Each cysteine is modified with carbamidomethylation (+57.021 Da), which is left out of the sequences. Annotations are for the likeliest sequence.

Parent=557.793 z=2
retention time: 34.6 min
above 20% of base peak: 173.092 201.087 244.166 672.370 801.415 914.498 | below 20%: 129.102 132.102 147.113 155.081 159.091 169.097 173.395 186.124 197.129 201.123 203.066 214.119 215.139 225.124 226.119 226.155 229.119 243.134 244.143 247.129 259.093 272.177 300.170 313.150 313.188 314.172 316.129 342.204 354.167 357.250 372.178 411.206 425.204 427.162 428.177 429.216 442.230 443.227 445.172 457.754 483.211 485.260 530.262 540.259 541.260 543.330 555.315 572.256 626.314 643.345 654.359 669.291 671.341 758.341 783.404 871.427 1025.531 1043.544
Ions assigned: [(914.498, "y(7)"), (244.166, "y(2)"), (201.087, "b(2)"), (801.415, "y(6)"), (173.092, "a(2)"), (672.370, "y(5)"), (357.250, "y(3)"), (243.134, "internal-EL"), (543.330, "y(4)"), (445.172, "internal-EEW"), (215.139, "internal-EL-28"), (372.178, "internal-ELE"), (314.172, "b(3)"), (226.155, "y(2)-18"), (783.404, "y(6)-18"), (457.754, "y(7)^2"), (1025.531, "y(8)-18"), (427.162, "internal-EEW-18"), (1043.544, "y(8)"), (147.113, "y(1)"), (259.093, "internal-EE"), (159.091, "Imm-W"), (654.359, "y(5)-18"), (316.129, "internal-EW"), (129.102, "y(1)-18"), (758.341, "b(6)"), (572.256, "b(5)"), (225.124, "internal-EL-18"), (871.427, "b(7)"), (300.170, "internal-WL"), (425.204, "b(4)-18"), (272.177, "internal-WL-28"), (429.216, "internal-EWL"), (354.167, "internal-ELE-18"), (411.206, "internal-EWL-18")]
Possible sequences:
1. AELEEWLPK (confident)
PTMs: none
Chemical formula: C52H79N11O16
Theoretical neutral mass: 1113.5706 Da
Bonds covered: 8 of 8
Observed mass: 1113.571 Da

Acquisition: The sample material stems from Ferrimicrobium acidiphilum DSM 19497. Sample details: run type: fraction series; strain: DSM 19497; material: cells; fraction: basic reverse phase fraction 08. Proteolysis: trypsin. The measurements used Orbitrap Fusion as the mass spectrometer and HCD for fragmentation.